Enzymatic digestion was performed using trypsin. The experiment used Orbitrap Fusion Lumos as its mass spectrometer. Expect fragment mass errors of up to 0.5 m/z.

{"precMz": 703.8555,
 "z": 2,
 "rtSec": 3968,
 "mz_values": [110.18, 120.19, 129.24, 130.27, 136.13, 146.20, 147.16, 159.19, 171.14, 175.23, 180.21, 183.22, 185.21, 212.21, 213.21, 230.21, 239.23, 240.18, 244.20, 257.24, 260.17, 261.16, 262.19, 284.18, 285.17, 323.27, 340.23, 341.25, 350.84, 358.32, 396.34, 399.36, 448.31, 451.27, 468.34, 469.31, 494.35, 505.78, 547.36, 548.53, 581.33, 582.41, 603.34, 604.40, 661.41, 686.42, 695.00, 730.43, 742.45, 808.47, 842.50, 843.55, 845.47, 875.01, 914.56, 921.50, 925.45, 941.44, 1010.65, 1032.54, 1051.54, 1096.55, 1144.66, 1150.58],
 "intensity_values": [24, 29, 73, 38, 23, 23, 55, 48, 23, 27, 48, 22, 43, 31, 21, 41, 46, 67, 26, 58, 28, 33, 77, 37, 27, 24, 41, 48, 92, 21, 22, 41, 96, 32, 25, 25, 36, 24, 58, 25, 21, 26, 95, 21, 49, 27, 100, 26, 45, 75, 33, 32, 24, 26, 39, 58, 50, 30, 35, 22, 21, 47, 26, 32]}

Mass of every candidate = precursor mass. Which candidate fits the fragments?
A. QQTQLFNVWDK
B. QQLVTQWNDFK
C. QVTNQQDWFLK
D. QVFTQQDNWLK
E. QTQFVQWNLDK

Choice A, QQTQLFNVWDK. How many b and y ions does each candidate match? 10 for A, 4 for B, 2 for C, 4 for D and 7 for E.

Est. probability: 99%
Fragment ions:
* 120.19 = imm F
* 129.24 = y1-H2O
* 147.16 = y1
* 159.19 = imm W
* 239.23 = b2-H2O
* 240.18 = b2-NH3
* 244.20 = y2-H2O
* 257.24 = b2
* 262.19 = y2
* 340.23 = b3-H2O
* 341.25 = b3-NH3
* 358.32 = b3
* 448.31 = y3
* 468.34 = b4-H2O
* 469.31 = b4-NH3
* 547.36 = y4
* 548.53 = y4 iso1
* 581.33 = b5-H2O
* 582.41 = b5-NH3
* 661.41 = y5
* 695.00 = prec-H2O++
* 808.47 = y6
* 842.50 = b7-H2O
* 921.50 = y7
* 1032.54 = y8-NH3
* 1150.58 = y9